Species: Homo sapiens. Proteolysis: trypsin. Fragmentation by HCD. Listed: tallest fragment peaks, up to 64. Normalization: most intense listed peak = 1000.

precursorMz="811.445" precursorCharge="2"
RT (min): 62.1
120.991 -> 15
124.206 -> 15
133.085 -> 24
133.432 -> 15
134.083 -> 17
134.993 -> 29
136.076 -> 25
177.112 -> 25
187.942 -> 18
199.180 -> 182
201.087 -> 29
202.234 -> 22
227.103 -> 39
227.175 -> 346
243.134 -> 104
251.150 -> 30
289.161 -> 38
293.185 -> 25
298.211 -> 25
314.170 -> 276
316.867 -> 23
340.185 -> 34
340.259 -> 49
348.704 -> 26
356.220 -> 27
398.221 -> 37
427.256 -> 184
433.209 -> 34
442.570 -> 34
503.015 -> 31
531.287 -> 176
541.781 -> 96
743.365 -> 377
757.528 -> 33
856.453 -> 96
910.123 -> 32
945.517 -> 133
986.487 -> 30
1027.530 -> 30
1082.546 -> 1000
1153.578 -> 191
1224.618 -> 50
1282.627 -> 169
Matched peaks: {"199.180": "a2", "201.087": "EA internal", "227.103": "PE internal", "227.175": "b2", "243.134": "IE internal", "289.161": "y2", "314.170": "IEA internal", "340.185": "PEI internal", "340.259": "b3", "356.220": "LIE internal", "427.256": "LIEA internal", "531.287": "y4", "541.781": "y9^2", "743.365": "y6", "856.453": "y7", "1082.546": "y9", "1153.578": "y10", "1282.627": "y11"}
Top candidate: LLIEAPEIPDLENR
ID confidence: 99%
Chemical formula: C72H120N18O24
Monoisotopic mass: 1620.8723 Da
Share of listed intensity explained: 81%
Bond coverage: 8 of 13
Protein: Protein IFIT1 homolog B (IFIT1B, Q5T764)
Location: 25-38
Species: Homo sapiens
Order not shown by the fragments: P6-E7, P9-D10, L11-E12, N13-R14